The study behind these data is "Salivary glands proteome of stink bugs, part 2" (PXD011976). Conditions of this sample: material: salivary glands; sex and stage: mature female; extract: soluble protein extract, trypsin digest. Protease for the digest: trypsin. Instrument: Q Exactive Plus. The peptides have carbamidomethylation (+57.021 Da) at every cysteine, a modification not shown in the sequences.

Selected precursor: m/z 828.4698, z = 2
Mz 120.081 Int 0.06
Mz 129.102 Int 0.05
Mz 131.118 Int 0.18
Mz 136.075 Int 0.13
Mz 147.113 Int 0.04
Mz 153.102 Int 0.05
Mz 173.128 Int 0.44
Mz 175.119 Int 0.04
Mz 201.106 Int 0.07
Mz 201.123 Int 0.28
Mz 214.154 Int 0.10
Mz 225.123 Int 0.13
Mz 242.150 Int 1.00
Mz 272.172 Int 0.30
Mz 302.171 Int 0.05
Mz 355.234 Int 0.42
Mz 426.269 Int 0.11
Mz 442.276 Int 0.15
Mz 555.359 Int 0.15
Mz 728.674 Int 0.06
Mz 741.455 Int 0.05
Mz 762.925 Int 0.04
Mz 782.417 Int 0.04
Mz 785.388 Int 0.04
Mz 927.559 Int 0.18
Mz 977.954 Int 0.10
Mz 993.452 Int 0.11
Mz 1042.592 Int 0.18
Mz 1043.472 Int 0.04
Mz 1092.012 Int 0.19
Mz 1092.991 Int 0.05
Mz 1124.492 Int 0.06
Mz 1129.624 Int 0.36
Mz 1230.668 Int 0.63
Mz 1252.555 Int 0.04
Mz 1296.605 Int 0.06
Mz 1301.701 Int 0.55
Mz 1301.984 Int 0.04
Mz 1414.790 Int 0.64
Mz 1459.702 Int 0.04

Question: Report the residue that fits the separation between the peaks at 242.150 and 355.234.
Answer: The match is leucine or isoleucine (L/I): gap 113.084, residue mass 113.084.

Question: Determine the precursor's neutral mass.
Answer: Mass (neutral) 1654.925 Da, computed as (m/z − 1.00728) × 2.

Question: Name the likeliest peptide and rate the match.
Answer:
  IQLATSDVSSVLGLPR [0.99]

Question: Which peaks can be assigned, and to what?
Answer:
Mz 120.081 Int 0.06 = n/a
Mz 129.102 Int 0.05 = n/a
Mz 131.118 Int 0.18 = n/a
Mz 136.075 Int 0.13 = n/a
Mz 147.113 Int 0.04 = n/a
Mz 153.102 Int 0.05 = n/a
Mz 173.128 Int 0.44 = n/a
Mz 175.119 Int 0.04 = y1
Mz 201.106 Int 0.07 = n/a
Mz 201.123 Int 0.28 = n/a
Mz 214.154 Int 0.10 = a2
Mz 225.123 Int 0.13 = b2-17
Mz 242.150 Int 1.00 = b2
Mz 272.172 Int 0.30 = y2
Mz 302.171 Int 0.05 = n/a
Mz 355.234 Int 0.42 = b3
Mz 426.269 Int 0.11 = b4
Mz 442.276 Int 0.15 = y4
Mz 555.359 Int 0.15 = y5
Mz 728.674 Int 0.06 = n/a
Mz 741.455 Int 0.05 = y7
Mz 762.925 Int 0.04 = y15-18^2
Mz 782.417 Int 0.04 = n/a
Mz 785.388 Int 0.04 = n/a
Mz 927.559 Int 0.18 = y9
Mz 977.954 Int 0.10 = n/a
Mz 993.452 Int 0.11 = n/a
Mz 1042.592 Int 0.18 = y10
Mz 1043.472 Int 0.04 = n/a
Mz 1092.012 Int 0.19 = n/a
Mz 1092.991 Int 0.05 = n/a
Mz 1124.492 Int 0.06 = n/a
Mz 1129.624 Int 0.36 = y11
Mz 1230.668 Int 0.63 = y12
Mz 1252.555 Int 0.04 = n/a
Mz 1296.605 Int 0.06 = n/a
Mz 1301.701 Int 0.55 = y13
Mz 1301.984 Int 0.04 = n/a
Mz 1414.790 Int 0.64 = y14
Mz 1459.702 Int 0.04 = n/a

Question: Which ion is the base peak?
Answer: The peak at m/z 242.150 is assigned to b2, which represents the first 2 residues (IQ), charge 1+.

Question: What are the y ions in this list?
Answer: y1, y2, y4, y5, y7, y9, y10, y11, y12, y13 and y14.

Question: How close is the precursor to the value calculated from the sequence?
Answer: The calculated m/z comes out at 828.4700, for an error of -0.2 ppm.